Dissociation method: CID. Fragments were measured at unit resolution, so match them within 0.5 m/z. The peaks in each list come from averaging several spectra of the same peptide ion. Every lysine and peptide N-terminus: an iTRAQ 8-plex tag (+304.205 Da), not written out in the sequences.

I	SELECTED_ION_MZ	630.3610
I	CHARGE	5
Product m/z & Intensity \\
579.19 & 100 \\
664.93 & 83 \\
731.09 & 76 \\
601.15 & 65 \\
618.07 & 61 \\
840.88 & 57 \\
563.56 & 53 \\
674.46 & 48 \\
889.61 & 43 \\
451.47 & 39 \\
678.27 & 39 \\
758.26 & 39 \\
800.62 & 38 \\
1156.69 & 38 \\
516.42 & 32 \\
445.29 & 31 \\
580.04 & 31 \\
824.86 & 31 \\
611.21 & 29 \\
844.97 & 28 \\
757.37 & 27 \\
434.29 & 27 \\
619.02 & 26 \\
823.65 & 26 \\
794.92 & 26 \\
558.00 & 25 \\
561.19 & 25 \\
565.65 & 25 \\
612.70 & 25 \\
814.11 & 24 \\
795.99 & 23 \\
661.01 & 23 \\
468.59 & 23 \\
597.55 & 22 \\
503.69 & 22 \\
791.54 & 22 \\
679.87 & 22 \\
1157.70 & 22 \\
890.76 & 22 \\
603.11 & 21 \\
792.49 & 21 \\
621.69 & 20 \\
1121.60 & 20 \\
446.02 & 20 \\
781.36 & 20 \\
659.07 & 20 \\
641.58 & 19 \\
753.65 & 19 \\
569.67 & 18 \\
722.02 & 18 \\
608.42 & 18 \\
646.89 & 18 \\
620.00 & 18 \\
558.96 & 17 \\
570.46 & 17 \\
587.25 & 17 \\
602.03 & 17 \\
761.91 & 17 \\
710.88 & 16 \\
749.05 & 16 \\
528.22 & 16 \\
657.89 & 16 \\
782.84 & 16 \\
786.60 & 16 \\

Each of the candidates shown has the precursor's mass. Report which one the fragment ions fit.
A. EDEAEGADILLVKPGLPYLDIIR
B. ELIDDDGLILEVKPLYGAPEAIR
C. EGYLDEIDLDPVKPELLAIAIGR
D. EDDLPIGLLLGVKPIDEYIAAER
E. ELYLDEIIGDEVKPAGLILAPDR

Best fit: A

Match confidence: 0.99
Assignments: {"434.29": "b1", "445.29": "y7²⁺", "516.42": "y4", "563.56": "y12³⁺", "601.15": "y13³⁺", "678.27": "b3", "731.09": "b11²⁺", "800.62": "y19³⁺", "889.61": "y7", "890.76": "y7 M+1", "1121.60": "b8", "1156.69": "y10", "1157.70": "y10 M+1"}